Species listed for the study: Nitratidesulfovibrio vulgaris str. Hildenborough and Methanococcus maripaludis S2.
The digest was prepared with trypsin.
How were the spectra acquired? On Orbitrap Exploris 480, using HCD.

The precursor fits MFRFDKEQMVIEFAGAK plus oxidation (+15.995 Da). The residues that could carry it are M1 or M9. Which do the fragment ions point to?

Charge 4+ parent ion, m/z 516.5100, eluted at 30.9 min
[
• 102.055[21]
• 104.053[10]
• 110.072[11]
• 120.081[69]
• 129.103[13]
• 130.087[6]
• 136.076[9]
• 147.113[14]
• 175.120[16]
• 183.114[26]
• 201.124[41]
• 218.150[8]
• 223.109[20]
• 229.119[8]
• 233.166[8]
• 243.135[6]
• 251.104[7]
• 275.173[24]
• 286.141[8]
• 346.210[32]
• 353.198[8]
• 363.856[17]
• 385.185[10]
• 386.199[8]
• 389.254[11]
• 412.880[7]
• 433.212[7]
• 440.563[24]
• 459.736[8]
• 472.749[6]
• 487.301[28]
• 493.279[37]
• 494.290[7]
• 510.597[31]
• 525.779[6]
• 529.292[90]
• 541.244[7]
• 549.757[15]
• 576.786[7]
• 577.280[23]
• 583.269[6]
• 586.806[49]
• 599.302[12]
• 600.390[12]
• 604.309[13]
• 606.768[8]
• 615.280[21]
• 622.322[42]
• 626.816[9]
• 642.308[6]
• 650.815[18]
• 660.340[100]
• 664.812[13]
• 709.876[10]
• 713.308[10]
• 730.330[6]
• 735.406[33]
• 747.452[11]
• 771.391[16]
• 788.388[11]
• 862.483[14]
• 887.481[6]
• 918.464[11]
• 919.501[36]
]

The site is M1, and the peptide is written M[Oxidation]FRFDKEQMVIEFAGAK. It is M1, and not M9, that fits b8^2+ at 549.757 and b5 at 713.308.

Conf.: 0.98
Fragment annotation:
mz,ion
102.055,imm E
104.053,imm M
120.081,imm F
129.103,y1-H2O
130.087,y1-NH3
147.113,y1
201.124,y2-NH3
218.150,y2
275.173,y3
346.210,y4
493.279,y5
541.244,b8-NH3^2+
549.757,b8^2+
604.309,y6-H2O
606.768,b9-NH3^2+
615.280,b9^2+
622.322,y6
664.812,b10^2+
713.308,b5
735.406,y7